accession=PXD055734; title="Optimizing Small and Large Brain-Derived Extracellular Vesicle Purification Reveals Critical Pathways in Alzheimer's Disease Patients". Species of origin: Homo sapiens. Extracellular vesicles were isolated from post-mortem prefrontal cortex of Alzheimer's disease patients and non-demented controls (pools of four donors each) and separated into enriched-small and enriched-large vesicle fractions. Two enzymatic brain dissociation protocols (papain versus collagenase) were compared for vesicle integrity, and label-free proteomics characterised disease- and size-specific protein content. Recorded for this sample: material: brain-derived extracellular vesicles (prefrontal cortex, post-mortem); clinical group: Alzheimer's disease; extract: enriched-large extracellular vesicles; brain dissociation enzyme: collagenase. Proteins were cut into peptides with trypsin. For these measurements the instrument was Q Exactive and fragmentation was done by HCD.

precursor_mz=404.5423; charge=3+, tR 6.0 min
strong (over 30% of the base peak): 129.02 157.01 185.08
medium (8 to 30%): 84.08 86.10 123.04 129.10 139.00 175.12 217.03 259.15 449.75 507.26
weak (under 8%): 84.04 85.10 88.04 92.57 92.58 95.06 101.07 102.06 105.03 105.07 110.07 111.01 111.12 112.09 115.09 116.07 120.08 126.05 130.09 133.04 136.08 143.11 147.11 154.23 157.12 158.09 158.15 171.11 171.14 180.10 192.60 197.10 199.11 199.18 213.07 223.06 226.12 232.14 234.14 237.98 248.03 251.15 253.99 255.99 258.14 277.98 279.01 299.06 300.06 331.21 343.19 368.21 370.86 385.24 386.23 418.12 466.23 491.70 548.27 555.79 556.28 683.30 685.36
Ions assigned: 84.04 -> immonium E-H2O; 88.04 -> immonium D; 101.07 -> immonium Q; 102.06 -> immonium E; 112.09 -> immonium R-NH3; 158.09 -> y1-NH3+; 171.11 -> a2+; 175.12 -> y1+; 199.11 -> b2+; 232.14 -> y2+; 331.21 -> y3+; 343.19 -> y6++; 370.86 -> y10+++; 449.75 -> y8++; 507.26 -> y9++; 555.79 -> y10++; 685.36 -> y6+
Peptide: TPDGRPQEVGR
Probability: 90%
PTMs: none
Chemical formula: C49H82N18O18
Calculated monoisotopic mass: 1210.6054 Da
Error: -0.3 ppm
Explained intensity: 18%
Bond coverage: 7 of 10
Source protein: Integrin alpha-5 (ITGA5, P08648)
Position in protein: 354-364
Residues the ladder does not order: G4-R5, P6-E8